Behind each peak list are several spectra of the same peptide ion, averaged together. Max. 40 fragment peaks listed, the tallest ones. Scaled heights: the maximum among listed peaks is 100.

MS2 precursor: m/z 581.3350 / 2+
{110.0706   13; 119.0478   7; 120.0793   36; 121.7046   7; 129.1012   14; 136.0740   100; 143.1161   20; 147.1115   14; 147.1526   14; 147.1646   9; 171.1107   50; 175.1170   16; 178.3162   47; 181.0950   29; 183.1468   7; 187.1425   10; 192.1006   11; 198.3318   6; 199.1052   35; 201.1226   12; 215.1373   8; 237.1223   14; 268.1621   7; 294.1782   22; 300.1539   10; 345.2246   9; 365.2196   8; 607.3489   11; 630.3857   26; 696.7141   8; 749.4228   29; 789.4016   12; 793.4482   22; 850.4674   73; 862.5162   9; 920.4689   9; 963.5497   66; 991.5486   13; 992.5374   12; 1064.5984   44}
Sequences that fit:
* PTLGYSIALAR (99%)
Source protein: Aminomethyltransferase (gcvT, P27248)
Residues: 319-329
Protein's organism: Escherichia coli
Assignments:
136.0740  imm(Y)
171.1107  a2
175.1170  y1
181.0950  b2-H2O
187.1425  int TL-CO
199.1052  b2
201.1226  int SI
215.1373  int TL
294.1782  b3-H2O
630.3857  y6
793.4482  y7
850.4674  y8
963.5497  y9
1064.5984  y10

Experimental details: The sample was taken from Escherichia coli. For these spectra the fragmentation method was HCD.